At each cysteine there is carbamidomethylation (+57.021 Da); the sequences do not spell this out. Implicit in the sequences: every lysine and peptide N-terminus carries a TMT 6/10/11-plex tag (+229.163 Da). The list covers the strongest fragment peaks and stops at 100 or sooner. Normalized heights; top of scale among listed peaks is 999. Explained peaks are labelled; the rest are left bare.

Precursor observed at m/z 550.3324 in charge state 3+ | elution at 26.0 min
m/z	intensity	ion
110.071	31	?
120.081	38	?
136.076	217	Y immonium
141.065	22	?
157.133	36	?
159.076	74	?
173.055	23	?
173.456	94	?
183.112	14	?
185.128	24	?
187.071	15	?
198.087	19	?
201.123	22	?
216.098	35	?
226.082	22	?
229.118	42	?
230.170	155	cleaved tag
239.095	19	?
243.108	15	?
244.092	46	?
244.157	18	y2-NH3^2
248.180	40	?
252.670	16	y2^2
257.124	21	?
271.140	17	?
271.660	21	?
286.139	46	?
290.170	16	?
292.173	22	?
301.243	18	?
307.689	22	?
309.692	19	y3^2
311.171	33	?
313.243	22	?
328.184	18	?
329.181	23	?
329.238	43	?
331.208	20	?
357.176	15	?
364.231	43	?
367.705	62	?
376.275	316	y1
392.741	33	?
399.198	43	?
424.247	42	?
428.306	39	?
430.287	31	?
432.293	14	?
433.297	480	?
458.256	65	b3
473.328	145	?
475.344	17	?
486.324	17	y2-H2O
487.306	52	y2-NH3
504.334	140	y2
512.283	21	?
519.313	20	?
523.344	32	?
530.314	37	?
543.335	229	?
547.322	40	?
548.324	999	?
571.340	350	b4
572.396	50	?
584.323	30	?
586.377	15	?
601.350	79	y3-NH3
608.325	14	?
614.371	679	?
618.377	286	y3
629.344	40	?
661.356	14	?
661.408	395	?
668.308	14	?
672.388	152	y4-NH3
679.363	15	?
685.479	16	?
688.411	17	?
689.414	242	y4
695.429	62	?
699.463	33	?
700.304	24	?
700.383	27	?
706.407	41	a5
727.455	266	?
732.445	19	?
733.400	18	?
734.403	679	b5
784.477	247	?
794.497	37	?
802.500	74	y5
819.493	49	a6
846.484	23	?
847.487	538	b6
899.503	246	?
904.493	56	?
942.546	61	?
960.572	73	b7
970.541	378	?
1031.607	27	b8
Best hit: NGGIYLLANQK
Certainty: 99%
Calculated monoisotopic mass: 1647.9714 Da
Error: +2.4 ppm
Explained intensity: 37%
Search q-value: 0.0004
Organism: Homo sapiens
Observed mass: 1647.975 Da
Stretches of unproven order: N1-G3

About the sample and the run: Source organism: Homo sapiens. Experimental condition: material: sperm from semen; clinical group: normal. Proteins were subjected to digestion with trypsin. For these measurements the instrument was Orbitrap Fusion and fragmentation was done by HCD.